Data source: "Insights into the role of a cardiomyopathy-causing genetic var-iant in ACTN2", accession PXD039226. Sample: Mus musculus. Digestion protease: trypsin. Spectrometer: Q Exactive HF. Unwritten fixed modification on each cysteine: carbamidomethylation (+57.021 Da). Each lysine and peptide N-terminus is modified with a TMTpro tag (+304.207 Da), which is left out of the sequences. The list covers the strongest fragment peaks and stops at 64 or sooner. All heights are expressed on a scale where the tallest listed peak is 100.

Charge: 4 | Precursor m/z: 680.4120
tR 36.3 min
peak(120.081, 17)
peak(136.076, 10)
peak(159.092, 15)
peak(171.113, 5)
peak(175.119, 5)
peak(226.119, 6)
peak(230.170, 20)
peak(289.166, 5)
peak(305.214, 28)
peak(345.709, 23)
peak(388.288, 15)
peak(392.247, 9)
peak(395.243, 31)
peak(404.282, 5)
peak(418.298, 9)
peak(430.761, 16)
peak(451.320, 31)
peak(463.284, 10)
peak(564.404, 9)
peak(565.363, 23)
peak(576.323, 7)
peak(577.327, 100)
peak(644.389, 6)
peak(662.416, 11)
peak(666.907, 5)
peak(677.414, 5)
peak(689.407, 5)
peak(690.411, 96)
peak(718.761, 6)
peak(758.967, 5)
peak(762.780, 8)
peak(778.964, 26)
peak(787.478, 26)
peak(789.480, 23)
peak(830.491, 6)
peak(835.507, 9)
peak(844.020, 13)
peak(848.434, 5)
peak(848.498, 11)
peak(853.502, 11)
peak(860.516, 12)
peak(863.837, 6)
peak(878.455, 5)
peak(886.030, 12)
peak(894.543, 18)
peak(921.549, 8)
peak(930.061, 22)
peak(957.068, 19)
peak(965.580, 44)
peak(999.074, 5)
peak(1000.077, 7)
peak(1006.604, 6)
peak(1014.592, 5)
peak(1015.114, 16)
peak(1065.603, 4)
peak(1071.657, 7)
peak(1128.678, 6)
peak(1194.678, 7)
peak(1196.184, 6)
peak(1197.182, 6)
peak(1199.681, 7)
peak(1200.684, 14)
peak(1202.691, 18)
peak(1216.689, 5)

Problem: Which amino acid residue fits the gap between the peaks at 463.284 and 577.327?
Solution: Gap of 114.043 observed, consistent with residue mass 114.043 for asparagine (N).

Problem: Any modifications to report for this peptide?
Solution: No, nothing to report.

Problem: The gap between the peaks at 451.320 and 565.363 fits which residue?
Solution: Gap 114.043: asparagine (N), residue mass 114.043.

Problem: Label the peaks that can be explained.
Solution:
  451.320 y1 +K
  565.363 y2 +N
  666.907 y8 2+
  758.967 y10 2+ +AI
  787.478 y11 2+ +G
  844.020 y12 2+ +L
  894.543 y13 2+ +T
  930.061 y14 2+ +A
  965.580 y15 2+ +A
  1015.114 y16 2+ +V
  1071.657 y17 2+ +L
  1128.678 y18 2+ +N
  392.247 b1 +S
  463.284 b2 +A
  577.327 b3 +N
  690.411 b4 +L
  789.480 b5 +V
  860.516 b6 +A
  718.761 b18 3+
  778.964 y11-NH3 2+
  835.507 y12-NH3 2+
  886.030 y13-NH3 2+
  921.549 y14-NH3 2+
  957.068 y15-NH3 2+
  1006.604 y16-NH3 2+
  1014.592 b8-H2O
  662.416 a4
  171.113 internal VA
  305.214 tag ion

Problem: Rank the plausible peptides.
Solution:
1. SANLVAATLGAILNRLRDNK 0.99

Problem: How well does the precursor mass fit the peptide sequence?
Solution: We calculate m/z 680.4113, so the error is +1.0 ppm.

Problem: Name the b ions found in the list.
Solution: b1, b2, b3, b4, b5, b6 and b18.

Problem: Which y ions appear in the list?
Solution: y1, y2, y8, y10, y11, y12, y13, y14, y15, y16, y17 and y18.

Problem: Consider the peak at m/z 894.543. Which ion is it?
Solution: m/z 894.543 corresponds to y13 2+, i.e. the last 13 residues (TLGAILNRLRDNK), charge 2+.